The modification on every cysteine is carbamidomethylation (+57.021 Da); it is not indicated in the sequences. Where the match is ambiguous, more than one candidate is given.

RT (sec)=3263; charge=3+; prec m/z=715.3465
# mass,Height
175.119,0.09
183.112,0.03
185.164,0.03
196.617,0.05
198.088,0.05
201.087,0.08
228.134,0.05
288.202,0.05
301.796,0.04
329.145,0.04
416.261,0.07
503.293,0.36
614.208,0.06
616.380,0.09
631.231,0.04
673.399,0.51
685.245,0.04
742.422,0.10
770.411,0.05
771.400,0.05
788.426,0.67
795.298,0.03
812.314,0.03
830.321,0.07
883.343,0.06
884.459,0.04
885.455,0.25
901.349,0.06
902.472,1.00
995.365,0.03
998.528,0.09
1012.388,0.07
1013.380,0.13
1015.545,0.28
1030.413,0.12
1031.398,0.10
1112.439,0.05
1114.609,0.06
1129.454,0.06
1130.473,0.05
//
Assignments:
y8+: 902.472
y7+: 788.426
y6+: 673.399
y4+: 503.293
y9+: 1015.545
y8-NH3+: 885.455
b11-NH3+: 1013.380
b11+: 1030.413
y5+: 616.380
y9-NH3+: 998.528
y1+: 175.119
int(EA): 201.087
y3+: 416.261
b9+: 830.321
b11-H2O+: 1012.388
y10+: 1114.609
b7-NH3+: 614.208
b10-H2O+: 883.343
b10+: 901.349
b12+: 1129.454
b3-H2O+: 198.088
b12-NH3+: 1112.439
y7-NH3+: 771.400
int(LN): 228.134
y2+: 288.202
y7-H2O+: 770.411
b8-NH3+: 685.245
int(EAQ): 329.145
b7+: 631.231
y8-H2O+: 884.459
b9-H2O+: 812.314
Proposed sequence: GSADGNEAQAEVLNN[+0.9840]GLSQIR (prob. 99%)
Formula: C86H142N28O36
Precursor mass error: +1.6 ppm
Cleavages seen: 13 of 20
Organism: Sordaria macrospora
Precursor neutral mass: 2143.018 Da
Order not shown by the fragments: G1-E7, A8-Q9

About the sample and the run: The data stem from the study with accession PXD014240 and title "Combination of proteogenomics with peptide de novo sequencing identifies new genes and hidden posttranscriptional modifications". Sample organism: Sordaria macrospora. Experimental condition: strain: R19027 (wild type); genotype: wild type; genome: PRJNA391581; material: mycelium; time: 7 days; medium: BMM liquid medium; method: trypsin digestion, pH 8. The digestion used trypsin.